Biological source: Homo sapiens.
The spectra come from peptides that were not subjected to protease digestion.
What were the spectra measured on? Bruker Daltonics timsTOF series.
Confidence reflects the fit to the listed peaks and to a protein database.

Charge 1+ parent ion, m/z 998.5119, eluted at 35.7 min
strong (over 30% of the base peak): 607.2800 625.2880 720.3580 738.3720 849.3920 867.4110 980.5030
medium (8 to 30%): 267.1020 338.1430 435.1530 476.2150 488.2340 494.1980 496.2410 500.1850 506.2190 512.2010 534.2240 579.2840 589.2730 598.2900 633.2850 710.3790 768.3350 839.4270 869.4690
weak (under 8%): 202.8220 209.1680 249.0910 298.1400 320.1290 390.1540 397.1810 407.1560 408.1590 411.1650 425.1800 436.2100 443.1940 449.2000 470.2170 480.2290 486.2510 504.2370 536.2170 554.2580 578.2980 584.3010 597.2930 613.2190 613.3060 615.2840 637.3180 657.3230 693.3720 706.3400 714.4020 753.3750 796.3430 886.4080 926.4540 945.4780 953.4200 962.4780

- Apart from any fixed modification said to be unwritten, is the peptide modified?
  Nope.

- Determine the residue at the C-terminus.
  The residue is leucine or isoleucine (L/I).

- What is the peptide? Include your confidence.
  1) EHASSLLEL, probability 99%

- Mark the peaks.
  267.10 is b2, 338.14 is b3, 397.18 is a4, 407.16 is b4-H2O, 425.18 is b4, 494.20 is b5-H2O, 512.20 is b5, 597.29 is a6, 607.28 is b6-H2O, 625.29 is b6, 710.38 is a7, 714.40 is y7-H2O, 720.36 is b7-H2O, 738.37 is b7, 839.43 is a8, 849.39 is b8-H2O, 867.41 is b8, 869.47 is y8, 980.50 is p-H2O

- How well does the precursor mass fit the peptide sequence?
  Calc. m/z 998.5153, error -3.4 ppm.

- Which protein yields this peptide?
  E3 ubiquitin-protein ligase UBR4 (UBR4, Q5T4S7), residues 1066 to 1074.

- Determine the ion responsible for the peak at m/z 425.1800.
  m/z 425.1800 is assigned as b4, that is, the first 4 residues (EHAS), charge 1+.

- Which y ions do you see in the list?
  y8.